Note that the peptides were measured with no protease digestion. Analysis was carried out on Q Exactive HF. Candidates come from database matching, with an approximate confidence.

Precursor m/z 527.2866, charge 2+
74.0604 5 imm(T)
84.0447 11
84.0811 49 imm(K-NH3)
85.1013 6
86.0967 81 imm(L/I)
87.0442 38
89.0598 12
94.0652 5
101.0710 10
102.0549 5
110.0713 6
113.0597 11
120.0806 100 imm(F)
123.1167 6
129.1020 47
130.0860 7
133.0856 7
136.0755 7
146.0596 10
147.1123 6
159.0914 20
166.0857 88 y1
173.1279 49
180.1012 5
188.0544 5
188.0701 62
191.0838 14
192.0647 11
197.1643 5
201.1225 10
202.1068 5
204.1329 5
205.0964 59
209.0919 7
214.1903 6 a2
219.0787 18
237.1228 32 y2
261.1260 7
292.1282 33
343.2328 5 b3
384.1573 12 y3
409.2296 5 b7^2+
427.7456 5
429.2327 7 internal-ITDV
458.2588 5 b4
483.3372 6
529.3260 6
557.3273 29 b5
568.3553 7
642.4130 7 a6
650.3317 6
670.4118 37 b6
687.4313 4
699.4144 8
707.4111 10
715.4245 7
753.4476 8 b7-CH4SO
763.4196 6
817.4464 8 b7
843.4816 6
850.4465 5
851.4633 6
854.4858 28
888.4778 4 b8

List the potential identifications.
KITDVIM[Oxidation]AF
Certainty: confident

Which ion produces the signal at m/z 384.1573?
The ion at m/z 384.1573 is y3, corresponding to the last 3 residues (MAF), charge 1+.

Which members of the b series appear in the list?
b3, b4, b5, b6, b7 and b8.

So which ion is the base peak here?
m/z 120.0806 is assigned as imm(F), that is, the immonium ion of phenylalanine.

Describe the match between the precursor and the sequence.
theoretical_mz=527.2861; error=+1.0 ppm.